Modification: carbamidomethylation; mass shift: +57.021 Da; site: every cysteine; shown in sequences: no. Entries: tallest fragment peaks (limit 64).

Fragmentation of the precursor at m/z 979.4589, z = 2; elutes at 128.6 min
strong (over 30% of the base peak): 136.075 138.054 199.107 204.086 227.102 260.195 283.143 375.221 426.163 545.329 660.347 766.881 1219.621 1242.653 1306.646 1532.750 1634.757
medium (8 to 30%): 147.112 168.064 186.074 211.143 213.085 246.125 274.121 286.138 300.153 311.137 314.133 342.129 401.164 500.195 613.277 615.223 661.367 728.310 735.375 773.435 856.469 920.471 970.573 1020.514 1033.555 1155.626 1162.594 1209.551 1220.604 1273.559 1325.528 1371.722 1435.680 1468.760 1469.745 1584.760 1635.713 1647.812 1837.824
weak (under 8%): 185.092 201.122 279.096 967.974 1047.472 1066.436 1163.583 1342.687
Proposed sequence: FYDPESGEIM[+15.9949]IDGIDIK
Probability: 0.99
Precursor mass error: +0.3 ppm
Intensity explained: 66%
Identified fragments: 147.112: y1, 260.195: y2, 375.221: y3, 545.329: y5, 660.347: y6, 773.435: y7, 920.471: y8, 1033.555: y9, 1162.594: y10, 1219.621: y11, 1306.646: y12, 1435.680: y13, 1532.750: y14, 766.881: y14 2+, 311.137: b2, 426.163: b3, 856.469: y8-CH4SO, 1155.626: y11-CH4SO, 1242.653: y12-CH4SO, 283.143: a2, 185.092: DP-CO internal, 199.107: PE-CO internal, 213.085: DP internal, 227.102: PE internal, 279.096: YD internal, 286.138: IDG internal, 300.153: GEI internal, 314.133: PES internal, 342.129: DPE internal, 401.164: DGID internal, 500.195: PESGE internal, 613.277: PESGEI internal, 136.075: immonium Y

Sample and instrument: The sample material stems from Mytilus edulis. Sample conditions: material: digestive gland mitochondria; extract: phosphoprotein enrichment; treatment: normoxic control. Digested with trypsin. Spectra were acquired on Q Exactive.